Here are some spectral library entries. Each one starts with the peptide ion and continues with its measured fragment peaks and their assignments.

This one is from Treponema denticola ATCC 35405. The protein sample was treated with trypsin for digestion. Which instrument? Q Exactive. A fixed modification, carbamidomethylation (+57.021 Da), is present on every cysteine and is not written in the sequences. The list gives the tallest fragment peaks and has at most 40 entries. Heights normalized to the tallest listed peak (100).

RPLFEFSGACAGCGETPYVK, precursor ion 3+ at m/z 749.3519
120.08(51) = F immonium
129.10(16) = y1-H2O
130.09(17) = y1-NH3
133.04(92) = C(cam) immonium
136.08(51) = Y immonium
147.11(27) = y1
198.09(16)
204.08(17) = int. AC-CO
218.06(13) = int. GC
232.08(12) = int. AC
233.13(27) = int. PY-CO
246.18(34) = y2
254.16(12) = b2
261.12(50) = int. PY
289.10(19) = int. GAC
299.14(17)
360.19(23) = int. PYV
409.24(12) = y3
430.23(14) = b7-H2O++
458.74(14) = b8-H2O++
506.30(100) = y4
514.31(15) = b4
607.35(22) = y5
643.36(46) = b5
790.43(23) = b6
793.41(35) = y7
877.46(19) = b7
906.48(14) = a8
934.48(57) = b8
953.44(13) = y8
977.52(52) = a9
1005.52(53) = b9
1010.46(36) = y9
1011.48(18)
1074.54(22)
1081.50(13) = y10
1137.55(16) = a10
1165.55(11) = b10
1171.56(16)
1208.59(13)
Probability correct: 0.99